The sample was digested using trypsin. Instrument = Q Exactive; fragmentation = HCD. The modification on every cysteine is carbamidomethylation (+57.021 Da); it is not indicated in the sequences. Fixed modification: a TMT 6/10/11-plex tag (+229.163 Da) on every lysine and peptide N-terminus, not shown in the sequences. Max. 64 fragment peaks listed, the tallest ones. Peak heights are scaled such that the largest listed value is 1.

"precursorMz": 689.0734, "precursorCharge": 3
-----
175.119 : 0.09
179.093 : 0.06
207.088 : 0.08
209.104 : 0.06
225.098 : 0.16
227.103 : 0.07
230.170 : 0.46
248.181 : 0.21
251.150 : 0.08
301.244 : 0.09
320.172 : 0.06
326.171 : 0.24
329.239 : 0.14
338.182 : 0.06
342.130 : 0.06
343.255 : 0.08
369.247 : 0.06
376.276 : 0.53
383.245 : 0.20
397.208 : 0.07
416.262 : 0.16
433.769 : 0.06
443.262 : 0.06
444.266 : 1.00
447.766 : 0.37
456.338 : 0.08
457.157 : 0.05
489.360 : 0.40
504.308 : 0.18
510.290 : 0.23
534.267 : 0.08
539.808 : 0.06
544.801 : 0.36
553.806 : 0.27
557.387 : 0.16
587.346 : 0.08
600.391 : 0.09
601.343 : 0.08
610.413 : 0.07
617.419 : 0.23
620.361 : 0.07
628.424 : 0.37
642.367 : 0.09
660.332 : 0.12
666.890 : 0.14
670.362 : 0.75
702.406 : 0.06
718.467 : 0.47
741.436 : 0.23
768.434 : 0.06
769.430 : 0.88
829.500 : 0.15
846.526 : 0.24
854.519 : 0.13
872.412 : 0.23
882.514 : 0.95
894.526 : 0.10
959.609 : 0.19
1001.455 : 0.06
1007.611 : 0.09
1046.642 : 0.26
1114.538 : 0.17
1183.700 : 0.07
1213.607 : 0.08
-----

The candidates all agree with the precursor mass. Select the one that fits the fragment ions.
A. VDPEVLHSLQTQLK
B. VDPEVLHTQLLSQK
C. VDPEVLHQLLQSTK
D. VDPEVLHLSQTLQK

The answer is A.

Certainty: 99%
Fragment annotation:
207.088,int. HS-H2O
225.098,int. HS
227.103,int. PE
230.170,cleaved tag
251.150,int. LH
301.244,a1
320.172,int. LHS-H2O
326.171,int. PEV
329.239,b1
338.182,int. LHS
342.130,int. DPE
376.276,y1
444.266,b2
489.360,y2
510.290,b7++
544.801,b8-H2O++
553.806,b8++
600.391,y3-NH3
601.343,b9-H2O++
617.419,y3
642.367,a4
670.362,b4
718.467,y4
741.436,a5
769.430,b5
829.500,y5-NH3
846.526,y5
854.519,a6
882.514,b6
959.609,y6
1046.642,y7
1183.700,y8